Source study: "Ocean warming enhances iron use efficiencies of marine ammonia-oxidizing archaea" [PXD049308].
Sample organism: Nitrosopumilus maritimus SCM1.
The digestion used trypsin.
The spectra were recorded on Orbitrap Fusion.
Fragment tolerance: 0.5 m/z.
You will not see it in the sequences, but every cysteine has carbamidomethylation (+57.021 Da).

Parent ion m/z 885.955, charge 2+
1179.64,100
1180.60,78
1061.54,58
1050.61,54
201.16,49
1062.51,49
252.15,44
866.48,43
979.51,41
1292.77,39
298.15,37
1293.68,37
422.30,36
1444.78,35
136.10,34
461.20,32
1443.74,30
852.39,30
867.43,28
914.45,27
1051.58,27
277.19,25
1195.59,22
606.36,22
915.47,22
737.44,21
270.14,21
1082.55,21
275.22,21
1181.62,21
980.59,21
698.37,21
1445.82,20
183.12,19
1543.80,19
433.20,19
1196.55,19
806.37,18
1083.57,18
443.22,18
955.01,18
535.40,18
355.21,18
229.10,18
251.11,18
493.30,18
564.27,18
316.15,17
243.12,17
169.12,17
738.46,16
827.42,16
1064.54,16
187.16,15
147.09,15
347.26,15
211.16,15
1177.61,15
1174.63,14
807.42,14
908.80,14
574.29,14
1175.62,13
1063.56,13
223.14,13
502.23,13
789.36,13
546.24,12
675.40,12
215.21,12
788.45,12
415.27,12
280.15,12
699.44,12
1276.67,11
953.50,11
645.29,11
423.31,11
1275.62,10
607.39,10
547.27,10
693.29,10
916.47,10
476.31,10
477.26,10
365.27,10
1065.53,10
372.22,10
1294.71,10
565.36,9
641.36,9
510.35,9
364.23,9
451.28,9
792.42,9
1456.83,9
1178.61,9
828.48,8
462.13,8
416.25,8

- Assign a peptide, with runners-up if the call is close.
  EVSYIEAIEMALFGAK
P(correct): 99%

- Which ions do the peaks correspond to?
  y11: 1179.64
y11 M+1: 1180.60
y10: 1050.61
a2: 201.16
y8: 866.48
y9: 979.51
y12: 1292.77
b3-H2O: 298.15
y12 M+1: 1293.68
y4: 422.30
imm(Y): 136.10
b4-H2O: 461.20
y8 M+1: 867.43
y10 M+1: 1051.58
y6: 606.36
y7: 737.44
y3: 275.22
y9 M+1: 980.59
y5: 535.40
b2: 229.10
a5: 564.27
b3: 316.15
y1: 147.09
b2-H2O: 211.16
b5-H2O: 574.29
y4 M+1: 423.31
y6 M+1: 607.39
a6: 693.29
a4: 451.28
b7: 792.42
b4-H2O M+1: 462.13

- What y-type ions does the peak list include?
  y1, y3, y4, y5, y6, y7, y8, y9, y10, y11 and y12.

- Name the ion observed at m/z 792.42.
  The signal at m/z 792.42 is annotated b7: the first 7 residues (EVSYIEA), charge 1+.